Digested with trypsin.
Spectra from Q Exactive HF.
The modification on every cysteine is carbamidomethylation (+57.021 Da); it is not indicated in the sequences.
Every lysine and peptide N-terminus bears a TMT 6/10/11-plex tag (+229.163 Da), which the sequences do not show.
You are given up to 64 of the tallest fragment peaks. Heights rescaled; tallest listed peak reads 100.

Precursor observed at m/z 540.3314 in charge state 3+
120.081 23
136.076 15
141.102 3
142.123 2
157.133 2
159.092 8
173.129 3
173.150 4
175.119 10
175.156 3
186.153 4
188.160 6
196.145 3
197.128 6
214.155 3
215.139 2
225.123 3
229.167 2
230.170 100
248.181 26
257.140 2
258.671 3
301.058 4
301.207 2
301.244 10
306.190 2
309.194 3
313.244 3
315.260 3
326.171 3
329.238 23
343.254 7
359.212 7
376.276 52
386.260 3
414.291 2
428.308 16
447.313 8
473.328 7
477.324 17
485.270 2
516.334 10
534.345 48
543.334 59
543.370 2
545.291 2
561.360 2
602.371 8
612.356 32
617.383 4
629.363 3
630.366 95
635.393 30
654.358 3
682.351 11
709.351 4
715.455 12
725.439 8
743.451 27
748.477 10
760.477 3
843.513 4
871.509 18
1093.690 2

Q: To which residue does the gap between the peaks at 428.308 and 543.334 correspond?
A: Spacing 115.026 -> aspartate (D), residue mass 115.027.

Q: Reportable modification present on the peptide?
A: No modifications to list.

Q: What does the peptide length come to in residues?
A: The peptide is 11 residues long.

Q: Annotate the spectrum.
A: y1 +K at 376.276 | y2 +T at 477.324 | y3 +G at 534.345 | y4 +T at 635.393 | y5 +L at 748.477 | b1 +V at 329.238 | b2 +V at 428.308 | b3 +D at 543.334 | b4 +S at 630.366 | b5 +L at 743.451 | b6 +Q at 871.509 | y3-H2O at 516.334 | y3-H2O++ at 258.671 | y4-H2O at 617.383 | y4-H2O++ at 309.194 | b4-H2O at 612.356 | b5-H2O at 725.439 | a1 at 301.244 | a4 at 602.371 | a5 at 715.455 | a6 at 843.513 | internal LT-H2O at 197.128 | internal LT at 215.139 | cleaved tag at 230.170

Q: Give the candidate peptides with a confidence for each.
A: VVDSLQLTGTK, 0.99